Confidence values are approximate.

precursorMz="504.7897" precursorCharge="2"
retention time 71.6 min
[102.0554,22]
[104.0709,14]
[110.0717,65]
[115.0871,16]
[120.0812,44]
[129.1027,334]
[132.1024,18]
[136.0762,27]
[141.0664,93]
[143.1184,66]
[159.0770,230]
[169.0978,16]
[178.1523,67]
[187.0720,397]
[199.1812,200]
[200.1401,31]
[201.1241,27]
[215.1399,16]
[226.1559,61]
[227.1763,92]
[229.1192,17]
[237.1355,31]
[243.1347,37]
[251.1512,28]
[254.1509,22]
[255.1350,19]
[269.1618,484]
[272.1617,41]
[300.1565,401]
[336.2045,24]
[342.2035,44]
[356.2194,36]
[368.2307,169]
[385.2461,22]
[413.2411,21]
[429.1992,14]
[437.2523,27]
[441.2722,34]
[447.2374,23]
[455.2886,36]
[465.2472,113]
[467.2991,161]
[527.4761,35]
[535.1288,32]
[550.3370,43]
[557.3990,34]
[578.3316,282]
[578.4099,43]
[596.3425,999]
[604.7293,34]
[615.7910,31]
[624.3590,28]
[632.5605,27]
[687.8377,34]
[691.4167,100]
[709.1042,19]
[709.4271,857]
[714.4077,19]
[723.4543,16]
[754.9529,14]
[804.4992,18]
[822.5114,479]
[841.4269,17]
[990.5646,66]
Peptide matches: {"GELIEVVHL": 0.99}
Modified residues: none | Formula: C46H77N11O14 | Explained intensity: 80% | Bonds covered: 7 of 8 | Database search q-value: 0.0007 | From protein: Uridine diphosphate glucose pyrophosphatase NUDT14 (NUDT14, O95848) | Organism: Homo sapiens | Stretches of unproven order: G1-E2
Peaks accounted for:
102.0554  Imm-E
110.0717  Imm-H
132.1024  y1
159.0770  a2
187.0720  b2
199.1812  int. LI-CO
201.1241  int. EV-CO
215.1399  int. EL-CO
227.1763  int. LI
229.1192  int. EV
237.1355  int. VH
243.1347  int. EL
251.1512  y2-H2O
269.1618  y2
272.1617  a3
300.1565  b3
336.2045  int. VVH
342.2035  int. IEV
356.2194  int. ELI
368.2307  y3
385.2461  a4
413.2411  b4
441.2722  int. IEVV
455.2886  int. LIEV
465.2472  int. EVVH
467.2991  y4
578.3316  y5-H2O
596.3425  y5
691.4167  y6-H2O
709.4271  y6
804.4992  y7-H2O
822.5114  y7

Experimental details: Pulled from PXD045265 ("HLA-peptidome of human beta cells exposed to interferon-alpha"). Material from Homo sapiens was analysed. Recorded for this sample: strain: ECN90 beta-cell line; material: pancreatic beta cells; treatment: interferon-alpha; fraction: odd HPLC fractions pool. Prep note: protease digestion skipped. The instrument used was Q Exactive HF.